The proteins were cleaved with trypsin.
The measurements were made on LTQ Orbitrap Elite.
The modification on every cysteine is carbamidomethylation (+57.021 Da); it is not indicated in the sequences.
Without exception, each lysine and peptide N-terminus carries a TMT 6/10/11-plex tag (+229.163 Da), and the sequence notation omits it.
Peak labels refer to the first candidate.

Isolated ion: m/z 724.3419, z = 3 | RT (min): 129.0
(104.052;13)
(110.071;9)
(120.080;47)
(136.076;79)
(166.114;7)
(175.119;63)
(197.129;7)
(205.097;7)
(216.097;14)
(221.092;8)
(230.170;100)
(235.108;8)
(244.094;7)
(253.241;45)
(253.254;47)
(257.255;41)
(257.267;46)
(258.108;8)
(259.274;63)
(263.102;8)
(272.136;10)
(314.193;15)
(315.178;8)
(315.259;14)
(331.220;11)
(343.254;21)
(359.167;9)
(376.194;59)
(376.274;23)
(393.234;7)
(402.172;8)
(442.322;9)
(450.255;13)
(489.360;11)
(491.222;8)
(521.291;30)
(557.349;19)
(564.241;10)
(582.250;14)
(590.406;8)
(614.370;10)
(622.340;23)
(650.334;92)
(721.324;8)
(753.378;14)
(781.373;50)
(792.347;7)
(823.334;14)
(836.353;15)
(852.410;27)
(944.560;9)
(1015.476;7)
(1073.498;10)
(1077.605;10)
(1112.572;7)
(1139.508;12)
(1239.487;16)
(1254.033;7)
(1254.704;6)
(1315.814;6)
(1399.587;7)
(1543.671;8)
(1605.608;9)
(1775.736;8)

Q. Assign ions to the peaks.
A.
y1 +R	175.119
y2 +R	331.220
y2++	166.114
b1 +Y	393.234
b2 +G	450.255
b3 +A	521.291
b4 +E	650.334
b5 +M	781.373
b6 +A	852.410
b7 +Y	1015.476
y2-NH3	314.193
y5-NH3	721.324
y6-NH3	836.353
y9-NH3	1139.508
a4	622.340
a5	753.378
GAE internal	258.108
YEDR internal	564.241
imm. M	104.052
imm. F	120.080
imm. Y	136.076
cleaved tag	230.170

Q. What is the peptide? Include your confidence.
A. YGAEMAYGFVDYEDRR [99%]

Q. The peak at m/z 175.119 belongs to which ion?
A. That's y1 at m/z 175.119, in other words the last residue (R), charge 1+.

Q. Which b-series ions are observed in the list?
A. b1, b2, b3, b4, b5, b6 and b7.

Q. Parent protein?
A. Splicing factor, arginine/serine-rich 7 (MGAL_10B021270, A0A8B6FVC3), residues 40 to 55.